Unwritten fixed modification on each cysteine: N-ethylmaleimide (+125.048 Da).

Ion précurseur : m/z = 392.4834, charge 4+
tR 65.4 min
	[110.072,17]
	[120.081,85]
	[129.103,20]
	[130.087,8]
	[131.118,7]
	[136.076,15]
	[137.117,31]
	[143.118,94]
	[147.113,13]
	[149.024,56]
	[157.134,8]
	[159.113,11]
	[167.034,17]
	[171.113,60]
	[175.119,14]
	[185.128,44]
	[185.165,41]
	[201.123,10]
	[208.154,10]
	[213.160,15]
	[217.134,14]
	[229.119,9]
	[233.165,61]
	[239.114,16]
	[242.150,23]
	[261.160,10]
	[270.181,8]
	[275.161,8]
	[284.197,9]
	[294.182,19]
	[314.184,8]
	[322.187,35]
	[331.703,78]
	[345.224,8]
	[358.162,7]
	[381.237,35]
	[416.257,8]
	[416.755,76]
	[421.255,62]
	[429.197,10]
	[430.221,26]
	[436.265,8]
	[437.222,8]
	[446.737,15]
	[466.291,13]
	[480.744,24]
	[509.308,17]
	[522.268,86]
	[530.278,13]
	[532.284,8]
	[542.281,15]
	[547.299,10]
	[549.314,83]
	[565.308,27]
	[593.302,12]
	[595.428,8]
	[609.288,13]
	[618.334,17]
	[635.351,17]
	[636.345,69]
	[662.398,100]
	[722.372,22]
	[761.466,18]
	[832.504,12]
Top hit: AK(+8)VEEAVAVLQVHR(+10)
Match probability: 99%
PTMs: a heavy SILAC label on K2 and a heavy SILAC label on R14
Elemental formula: C56[13C]12H117N15[15N]6O20
Monoisotopic mass: 1565.9008 Da
Precursor mass error: +2.3 ppm
Explained intensity: 59%
Backbone bonds with an ion: 11 of 13
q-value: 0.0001
Taxon: Drosophila melanogaster
Measured neutral mass: 1565.904 Da
Order taken from the database: A1-K2, V3-E4
Labelled peaks: 110.072 is immonium H | 143.118 is int. AV-CO | 171.113 is int. AV | 185.128 is y1 | 185.165 is int. VL-CO | 201.123 is int. VE-CO | 208.154 is b2 | 213.160 is int. VL | 229.119 is int. VE | 242.150 is int. LQ | 270.181 is int. VAV | 275.161 is y4²⁺ | 284.197 is int. AVL | 322.187 is y2 | 331.703 is y5²⁺ | 358.162 is int. VEE | 381.237 is y6²⁺ | 416.755 is y7²⁺ | 421.255 is y3 | 429.197 is int. VEEA | 436.265 is b4 | 466.291 is y8²⁺ | 532.284 is y4-NH3 | 547.299 is b5-H2O | 549.314 is y4 | 565.308 is b5 | 618.334 is b6-H2O | 636.345 is b6 | 662.398 is y5 | 761.466 is y6 | 832.504 is y7

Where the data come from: Taxon: Drosophila melanogaster. Recorded for this sample: strain: S2R+; material: cells; silac mix: Hakai knockdown (heavy) vs lacZ control knockdown (light), forward. Proteolysis: trypsin. Fragment spectra were generated by HCD and measured on Q Exactive Plus.